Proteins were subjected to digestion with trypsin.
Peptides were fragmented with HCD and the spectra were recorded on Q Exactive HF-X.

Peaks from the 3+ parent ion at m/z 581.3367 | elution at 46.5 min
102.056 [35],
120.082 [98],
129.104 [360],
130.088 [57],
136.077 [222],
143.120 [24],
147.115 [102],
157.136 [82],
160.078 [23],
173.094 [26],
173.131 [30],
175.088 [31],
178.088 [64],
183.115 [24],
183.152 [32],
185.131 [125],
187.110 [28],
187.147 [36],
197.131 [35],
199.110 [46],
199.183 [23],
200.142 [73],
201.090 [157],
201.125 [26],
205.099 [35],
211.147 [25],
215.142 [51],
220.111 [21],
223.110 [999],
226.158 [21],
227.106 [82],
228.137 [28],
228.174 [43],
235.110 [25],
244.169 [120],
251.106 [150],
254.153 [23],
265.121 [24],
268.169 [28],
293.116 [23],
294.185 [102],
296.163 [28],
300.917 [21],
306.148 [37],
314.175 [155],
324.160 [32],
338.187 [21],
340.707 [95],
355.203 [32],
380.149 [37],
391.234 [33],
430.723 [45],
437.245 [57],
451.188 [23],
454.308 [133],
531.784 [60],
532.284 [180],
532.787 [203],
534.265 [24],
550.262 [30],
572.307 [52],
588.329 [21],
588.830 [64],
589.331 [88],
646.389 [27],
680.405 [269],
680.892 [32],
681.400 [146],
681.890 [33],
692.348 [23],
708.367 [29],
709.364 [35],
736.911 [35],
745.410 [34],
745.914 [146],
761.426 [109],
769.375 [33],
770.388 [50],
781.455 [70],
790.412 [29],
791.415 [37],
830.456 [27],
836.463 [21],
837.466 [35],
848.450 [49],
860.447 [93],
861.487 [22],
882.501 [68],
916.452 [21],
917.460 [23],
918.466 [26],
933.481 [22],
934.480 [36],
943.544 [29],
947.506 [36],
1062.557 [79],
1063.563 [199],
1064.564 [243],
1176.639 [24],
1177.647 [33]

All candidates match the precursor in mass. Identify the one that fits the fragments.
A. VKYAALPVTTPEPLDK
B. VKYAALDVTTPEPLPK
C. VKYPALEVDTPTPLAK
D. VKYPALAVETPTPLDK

Candidate B. b and y ions matched in the spectrum: 5 for A, 9 for B, 3 for C and 3 for D.

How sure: 99%
Ions assigned:
mz,ion
147.115,y1
244.169,y2
454.308,y4
680.405,y6
340.707,y6^2
781.455,y7
882.501,y8
228.174,b2
761.426,b7
129.104,y1-H2O
130.088,y1-NH3
226.158,y2-H2O
211.147,b2-NH3
943.544,b9-H2O
102.056,E immonium
136.077,Y immonium
Probable second peptide in the scan: SYEAILPEKGEVEFK, charge 3, m/z 580.31; its peaks: b2 251.106, y2 294.185, b3 380.149, b4 451.188, y6 708.367, y7 836.463, y9 1062.557